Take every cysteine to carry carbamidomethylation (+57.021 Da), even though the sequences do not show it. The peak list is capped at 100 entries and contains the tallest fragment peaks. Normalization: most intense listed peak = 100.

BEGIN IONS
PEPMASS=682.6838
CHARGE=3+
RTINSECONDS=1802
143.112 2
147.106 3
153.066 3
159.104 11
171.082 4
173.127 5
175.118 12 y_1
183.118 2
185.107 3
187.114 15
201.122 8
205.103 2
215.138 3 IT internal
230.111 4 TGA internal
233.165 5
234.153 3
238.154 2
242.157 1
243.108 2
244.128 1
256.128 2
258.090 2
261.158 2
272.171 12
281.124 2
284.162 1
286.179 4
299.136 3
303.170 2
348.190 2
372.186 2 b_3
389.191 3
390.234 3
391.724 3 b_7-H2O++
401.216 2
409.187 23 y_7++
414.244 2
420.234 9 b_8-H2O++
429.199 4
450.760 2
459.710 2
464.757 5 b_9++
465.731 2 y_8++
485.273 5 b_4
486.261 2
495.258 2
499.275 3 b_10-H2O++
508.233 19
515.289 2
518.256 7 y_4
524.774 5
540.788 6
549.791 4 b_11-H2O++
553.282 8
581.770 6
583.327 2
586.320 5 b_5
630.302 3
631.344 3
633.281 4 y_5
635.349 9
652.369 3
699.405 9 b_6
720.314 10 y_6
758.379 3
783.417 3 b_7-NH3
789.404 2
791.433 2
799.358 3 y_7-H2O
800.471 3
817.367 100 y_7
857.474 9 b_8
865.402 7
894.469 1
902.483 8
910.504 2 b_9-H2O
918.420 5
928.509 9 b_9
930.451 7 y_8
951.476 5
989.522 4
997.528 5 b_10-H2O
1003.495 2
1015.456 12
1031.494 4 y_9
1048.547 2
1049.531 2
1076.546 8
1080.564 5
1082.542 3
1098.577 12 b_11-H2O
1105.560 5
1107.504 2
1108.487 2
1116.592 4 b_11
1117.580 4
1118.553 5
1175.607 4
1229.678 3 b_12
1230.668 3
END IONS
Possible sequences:
1) KQDITITGASTLPSDEVDR	99%
PTMs: none
Explained intensity: 49%
Bonds covered: 13 of 18
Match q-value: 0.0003

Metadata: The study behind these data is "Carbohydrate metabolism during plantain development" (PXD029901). Taxon: Musa AAB Group. Fruit pulp proteomes of two plantain banana cultivars were followed from bunch emergence to maturity to study starch and sugar synthesis and breakdown. Five plants per cultivar were sampled repeatedly, one fruit per plant, at successive weeks after bunch emergence (6 to 12 weeks analysed by proteomics), combined with metabolite quantification and flux modelling. Recorded for this sample: material: fruit pulp; extract: phenol extraction, ammonium acetate precipitation, tryptic digest. Proteins were proteolysed with trypsin. Instrument for these spectra: Q Exactive.